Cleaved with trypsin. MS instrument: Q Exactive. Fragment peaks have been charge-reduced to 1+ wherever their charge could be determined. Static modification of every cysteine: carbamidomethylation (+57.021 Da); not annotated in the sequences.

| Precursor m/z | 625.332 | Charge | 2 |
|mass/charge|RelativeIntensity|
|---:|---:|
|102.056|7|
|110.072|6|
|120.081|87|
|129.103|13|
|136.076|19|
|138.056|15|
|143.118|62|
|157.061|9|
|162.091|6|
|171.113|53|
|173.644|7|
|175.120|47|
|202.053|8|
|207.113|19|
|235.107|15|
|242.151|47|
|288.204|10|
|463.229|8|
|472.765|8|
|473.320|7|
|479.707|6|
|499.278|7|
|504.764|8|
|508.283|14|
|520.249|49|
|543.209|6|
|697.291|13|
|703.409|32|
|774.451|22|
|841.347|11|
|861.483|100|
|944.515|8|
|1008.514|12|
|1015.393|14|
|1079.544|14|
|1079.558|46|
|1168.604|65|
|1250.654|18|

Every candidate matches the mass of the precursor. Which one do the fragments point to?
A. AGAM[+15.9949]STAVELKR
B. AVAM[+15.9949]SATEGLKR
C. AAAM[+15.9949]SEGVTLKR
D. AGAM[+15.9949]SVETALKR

B, sequence AVAM[+15.9949]SATEGLKR. A count of matched b and y ions gives 1 for A, 10 for B, 1 for C and 1 for D.

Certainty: 99%
Assignments: 102.056 = imm. E, 143.118 = a2, 171.113 = b2, 175.120 = y1, 242.151 = b3, 472.765 = y9-64^2, 473.320 = y4, 504.764 = y9^2, 703.409 = y6, 774.451 = y7, 861.483 = y8, 944.515 = y9-64, 1008.514 = y9, 1079.558 = y10